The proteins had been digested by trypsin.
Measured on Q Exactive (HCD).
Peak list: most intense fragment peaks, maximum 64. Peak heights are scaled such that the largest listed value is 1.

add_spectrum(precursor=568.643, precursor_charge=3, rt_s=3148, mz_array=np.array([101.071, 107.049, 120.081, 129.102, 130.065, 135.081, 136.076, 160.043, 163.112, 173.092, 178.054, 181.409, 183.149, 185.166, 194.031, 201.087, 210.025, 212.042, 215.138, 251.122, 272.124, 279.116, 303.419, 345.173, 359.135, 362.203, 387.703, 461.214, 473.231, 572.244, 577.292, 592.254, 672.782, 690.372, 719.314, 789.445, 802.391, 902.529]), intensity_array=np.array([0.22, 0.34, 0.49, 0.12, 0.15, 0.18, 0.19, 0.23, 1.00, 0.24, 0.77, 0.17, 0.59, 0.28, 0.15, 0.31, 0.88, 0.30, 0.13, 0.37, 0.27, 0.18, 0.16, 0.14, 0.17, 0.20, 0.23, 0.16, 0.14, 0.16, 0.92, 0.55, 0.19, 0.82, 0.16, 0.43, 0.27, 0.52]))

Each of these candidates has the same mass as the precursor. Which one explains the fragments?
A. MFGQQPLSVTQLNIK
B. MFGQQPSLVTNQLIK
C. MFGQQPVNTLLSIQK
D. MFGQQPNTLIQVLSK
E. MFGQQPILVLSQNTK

Candidate E: MFGQQPILVLSQNTK. Tally of matched b and y ions: 4 for A, 2 for B, 2 for C, 2 for D and 8 for E.

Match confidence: 99%
Assignments: y5 (577.292), y6 (690.372), b5 (592.254), y8 (902.529), F immonium (120.081), y7 (789.445), a2 (251.122), b7 (802.391), y3-NH3++ (173.092), Q immonium (101.071), y3 (362.203), b2 (279.116), int. FGQQ (461.214), y4-NH3 (473.231), y3-NH3 (345.173), y1-H2O (129.102)